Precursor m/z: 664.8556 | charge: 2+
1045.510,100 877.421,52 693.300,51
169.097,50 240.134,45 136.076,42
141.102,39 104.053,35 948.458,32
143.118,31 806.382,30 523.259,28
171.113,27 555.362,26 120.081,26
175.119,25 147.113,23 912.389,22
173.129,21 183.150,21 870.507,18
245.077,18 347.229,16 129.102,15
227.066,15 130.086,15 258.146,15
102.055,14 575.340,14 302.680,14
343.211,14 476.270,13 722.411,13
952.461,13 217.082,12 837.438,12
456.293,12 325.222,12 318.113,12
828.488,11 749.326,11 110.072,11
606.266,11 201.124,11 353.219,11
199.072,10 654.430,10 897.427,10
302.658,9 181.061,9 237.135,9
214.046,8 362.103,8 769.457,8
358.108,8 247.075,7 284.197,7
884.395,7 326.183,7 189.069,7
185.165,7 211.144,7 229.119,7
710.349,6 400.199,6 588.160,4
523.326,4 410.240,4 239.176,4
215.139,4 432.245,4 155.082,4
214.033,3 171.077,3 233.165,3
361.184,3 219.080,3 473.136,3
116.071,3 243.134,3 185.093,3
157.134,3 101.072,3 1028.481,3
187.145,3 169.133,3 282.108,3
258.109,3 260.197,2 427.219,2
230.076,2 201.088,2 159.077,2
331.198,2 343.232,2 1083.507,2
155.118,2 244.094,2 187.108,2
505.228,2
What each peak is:
- 175.12: y1 +R
- 361.18: y3 +GE
- 606.27: y5 +NM
- 693.30: y6 +S
- 806.38: y7 +L
- 877.42: y8 +A
- 948.46: y9 +A
- 1045.51: y10 +P
- 523.26: y10++
- 171.11: b2 +GL
- 284.20: b3 +I
- 523.33: b6 +PAA
- 1028.48: y10-NH3
- 143.12: a2
- 240.13: PAA internal
- 318.11: MGE internal
- 353.22: IPAA internal
- 102.06: immonium E
- 104.05: immonium M
Assignment: GLIPAALSNMGER (near certain)
Mods: none | Formula: C56H97N17O18S | Explained intensity: 40% | Backbone bonds with an ion: 9 of 12 | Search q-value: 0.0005 | Observed mass: 1327.697 Da

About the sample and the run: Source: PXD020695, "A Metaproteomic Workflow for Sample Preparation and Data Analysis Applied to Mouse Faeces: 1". Sample conditions: organism: mouse gut metagenome; material: faeces. Cleaved with trypsin. Tandem mass spectra were obtained on Q Exactive HF by means of HCD fragmentation.